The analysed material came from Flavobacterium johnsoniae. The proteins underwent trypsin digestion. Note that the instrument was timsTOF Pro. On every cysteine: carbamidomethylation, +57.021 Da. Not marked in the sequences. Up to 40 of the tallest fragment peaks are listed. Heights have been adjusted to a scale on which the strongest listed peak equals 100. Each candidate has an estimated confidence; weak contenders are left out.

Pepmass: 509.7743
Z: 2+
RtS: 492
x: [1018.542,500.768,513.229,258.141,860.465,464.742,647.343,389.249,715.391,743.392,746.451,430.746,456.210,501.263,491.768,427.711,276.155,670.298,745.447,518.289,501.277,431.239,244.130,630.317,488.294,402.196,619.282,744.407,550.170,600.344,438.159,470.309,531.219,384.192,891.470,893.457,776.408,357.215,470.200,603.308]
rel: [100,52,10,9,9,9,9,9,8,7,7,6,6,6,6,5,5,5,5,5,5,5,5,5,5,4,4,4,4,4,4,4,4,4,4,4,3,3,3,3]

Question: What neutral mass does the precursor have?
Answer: 1017.534 Da, which is the difference m/z − 1.00728 multiplied by 2.

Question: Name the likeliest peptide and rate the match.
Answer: GTDKEVLEK (0.95)

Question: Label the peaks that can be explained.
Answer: 258.14 -> y2-H2O, 276.16 -> y2, 357.22 -> internal KEV, 384.19 -> b4-H2O, 402.20 -> b4, 427.71 -> b8-H2O++, 430.75 -> y7++, 500.77 -> p-H2O++, 501.26 -> p-NH3++, 513.23 -> b5-H2O, 630.32 -> b6, 743.39 -> b7, 745.45 -> y6, 860.47 -> y7, 1018.54 -> p